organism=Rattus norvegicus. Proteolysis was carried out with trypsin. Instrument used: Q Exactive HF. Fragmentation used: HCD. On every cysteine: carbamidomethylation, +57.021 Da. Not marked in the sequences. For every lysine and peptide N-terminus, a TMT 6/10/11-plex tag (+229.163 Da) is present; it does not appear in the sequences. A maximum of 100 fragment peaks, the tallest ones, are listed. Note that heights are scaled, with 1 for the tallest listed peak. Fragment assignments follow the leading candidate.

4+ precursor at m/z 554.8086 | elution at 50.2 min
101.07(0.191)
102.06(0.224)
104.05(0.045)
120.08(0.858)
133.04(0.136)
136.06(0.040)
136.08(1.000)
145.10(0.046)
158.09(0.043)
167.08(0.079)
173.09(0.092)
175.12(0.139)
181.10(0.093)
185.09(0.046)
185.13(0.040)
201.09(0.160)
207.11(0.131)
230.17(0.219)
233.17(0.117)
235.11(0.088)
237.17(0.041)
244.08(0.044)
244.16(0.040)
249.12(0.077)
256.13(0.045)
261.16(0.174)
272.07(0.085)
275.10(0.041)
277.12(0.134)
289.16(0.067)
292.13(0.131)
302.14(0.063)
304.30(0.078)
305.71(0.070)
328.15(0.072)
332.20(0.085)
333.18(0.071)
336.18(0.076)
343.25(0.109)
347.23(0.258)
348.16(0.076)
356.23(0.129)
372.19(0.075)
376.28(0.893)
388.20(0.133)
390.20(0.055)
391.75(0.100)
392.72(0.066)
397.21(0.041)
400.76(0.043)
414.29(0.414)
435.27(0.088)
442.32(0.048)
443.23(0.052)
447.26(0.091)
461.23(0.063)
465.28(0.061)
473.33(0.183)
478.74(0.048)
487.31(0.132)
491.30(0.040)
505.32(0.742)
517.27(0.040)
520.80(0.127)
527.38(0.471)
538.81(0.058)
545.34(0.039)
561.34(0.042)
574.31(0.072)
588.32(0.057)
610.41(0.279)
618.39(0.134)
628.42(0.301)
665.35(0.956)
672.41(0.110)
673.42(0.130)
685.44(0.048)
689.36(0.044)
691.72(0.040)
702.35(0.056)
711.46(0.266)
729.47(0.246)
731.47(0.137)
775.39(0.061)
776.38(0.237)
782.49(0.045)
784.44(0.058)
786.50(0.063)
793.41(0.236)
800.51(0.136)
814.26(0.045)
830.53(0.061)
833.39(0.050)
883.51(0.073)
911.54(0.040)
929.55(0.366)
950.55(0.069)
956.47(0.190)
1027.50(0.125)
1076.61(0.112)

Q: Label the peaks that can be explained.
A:
y(1) +K 376.28
y(2) +E 505.32
y(3) +C 665.35
y(3)^2 333.18
y(4) +Q 793.41
y(4)^2 397.21
y(5) +Y 956.47
y(5)^2 478.74
y(6) +A 1027.50
b(1) +L 343.25
b(2) +A 414.29
b(3) +L 527.38
b(4) +T 628.42
b(5) +T 729.47
b(6) +A 800.51
b(7) +E 929.55
b(8) +F 1076.61
y(2)-H2O 487.31
y(2)-H2O^2 244.16
y(4)-H2O 775.39
y(4)-NH3 776.38
y(4)-H2O^2 388.20
b(4)-H2O 610.41
b(5)-H2O 711.46
b(7)-H2O 911.54
int TA-CO 145.10
int TA 173.09
int AL 185.13
int AE 201.09
int AY-CO 207.11
int FL-CO 233.17
int AY 235.11
int EF-CO 249.12
int FL 261.16
int EF 277.12
int YQ 292.13
int TAE 302.14
int FLA 332.20
int AEF 348.16
int EFL-H2O 372.19
int EFL 390.20
immonium Q 101.07
immonium E 102.06
immonium F 120.08
immonium C(cam) 133.04
immonium Y 136.08
intact tag 230.17

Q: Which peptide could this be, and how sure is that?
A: LALTTAEFLAYQCEK [0.99]

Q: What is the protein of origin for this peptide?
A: V-type proton ATPase subunit B, brain isoform (Atp6v1b2, P62815), residues 277 to 291 (not unique: other genes encoding it, 2).

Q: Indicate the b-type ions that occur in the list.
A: b1, b2, b3, b4, b5, b6, b7 and b8.

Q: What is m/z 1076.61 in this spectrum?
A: The peak at m/z 1076.61 is the ion b(8), which here means the first 8 residues (LALTTAEF), charge 1+.

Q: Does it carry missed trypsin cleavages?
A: Zero missed sites.